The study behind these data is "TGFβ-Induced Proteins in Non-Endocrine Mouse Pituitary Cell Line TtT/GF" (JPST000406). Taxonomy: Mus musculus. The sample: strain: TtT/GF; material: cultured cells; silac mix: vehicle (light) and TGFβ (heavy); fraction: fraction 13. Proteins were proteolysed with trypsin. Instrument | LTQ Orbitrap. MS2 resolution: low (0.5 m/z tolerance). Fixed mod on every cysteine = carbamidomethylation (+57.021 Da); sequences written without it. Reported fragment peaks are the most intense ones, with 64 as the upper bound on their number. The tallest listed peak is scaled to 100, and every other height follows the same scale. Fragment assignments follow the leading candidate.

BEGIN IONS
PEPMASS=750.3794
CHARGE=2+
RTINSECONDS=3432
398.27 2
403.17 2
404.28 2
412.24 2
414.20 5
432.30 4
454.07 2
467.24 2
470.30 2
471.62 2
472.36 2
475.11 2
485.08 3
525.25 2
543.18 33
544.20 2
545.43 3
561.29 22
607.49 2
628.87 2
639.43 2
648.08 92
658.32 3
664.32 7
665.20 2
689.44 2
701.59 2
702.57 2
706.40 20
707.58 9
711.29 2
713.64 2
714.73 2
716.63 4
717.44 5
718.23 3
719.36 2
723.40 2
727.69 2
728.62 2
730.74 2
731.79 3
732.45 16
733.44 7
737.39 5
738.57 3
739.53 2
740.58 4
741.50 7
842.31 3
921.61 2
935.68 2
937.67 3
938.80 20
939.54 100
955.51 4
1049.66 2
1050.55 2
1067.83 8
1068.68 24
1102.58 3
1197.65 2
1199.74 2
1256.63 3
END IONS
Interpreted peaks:
398.27  y4
545.43  y5 +F
939.54  y9
470.30  y9^2+
1068.68  y10 +E
1199.74  y11 +M
1256.63  y12 +G
432.30  b5
561.29  b6 +E
658.32  b7 +P
842.31  b9 +PS
955.51  b10 +L
1102.58  b11 +F
1050.55  y10-H2O
414.20  b5-H2O
543.18  b6-H2O
737.39  b8-H2O
404.28  a5
741.50  prec-H2O^2+
544.20  b6-H2O 13C
ID: ATAGMEPPSLFGSTK(+6) (0.99)
Elemental formula: C59[13C]6H104N16O22S; Mass error: +0.6 ppm; Matched intensity: 47%; Bonds covered: 8 of 14; Protein: Nuclear pore complex protein Nup50 (Nup50, Q9JIH2); Species: Mus musculus; Observed mass: 1498.744 Da